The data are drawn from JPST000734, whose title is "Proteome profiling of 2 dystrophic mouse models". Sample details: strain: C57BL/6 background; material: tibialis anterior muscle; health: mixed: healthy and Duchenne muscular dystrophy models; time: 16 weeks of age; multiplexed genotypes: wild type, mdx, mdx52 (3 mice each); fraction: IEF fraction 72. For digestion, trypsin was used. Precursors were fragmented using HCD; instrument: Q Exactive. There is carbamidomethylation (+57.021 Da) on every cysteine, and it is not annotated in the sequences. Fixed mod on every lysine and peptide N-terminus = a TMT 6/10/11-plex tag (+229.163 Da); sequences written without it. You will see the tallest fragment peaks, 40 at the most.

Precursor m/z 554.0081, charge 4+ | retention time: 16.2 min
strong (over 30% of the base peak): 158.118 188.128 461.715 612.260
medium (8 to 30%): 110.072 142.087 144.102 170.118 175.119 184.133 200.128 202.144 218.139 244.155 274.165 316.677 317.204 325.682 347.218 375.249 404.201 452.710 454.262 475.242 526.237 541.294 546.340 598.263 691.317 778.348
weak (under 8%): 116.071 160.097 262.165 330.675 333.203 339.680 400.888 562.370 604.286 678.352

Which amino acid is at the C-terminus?
Residue: arginine (R).

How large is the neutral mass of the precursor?
That works out to 2212.003 Da: (m/z − 1.00728) × 4.

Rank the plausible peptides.
SHSHEDEDGIVSSEYHR - high

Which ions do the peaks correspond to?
{"imm H": 110.072, "y1+": 175.119, "b1+": 317.204, "b4-H2O++": 330.675, "b4++": 339.680, "b5++": 404.201, "b6-H2O++": 452.710, "b2+": 454.262, "b6++": 461.715, "y3+": 475.242, "b7++": 526.237, "b3+": 541.294, "y4+": 604.286, "b9++": 612.260, "b4+": 678.352, "y5+": 691.317, "y6+": 778.348}

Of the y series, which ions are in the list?
y1, y3, y4, y5 and y6.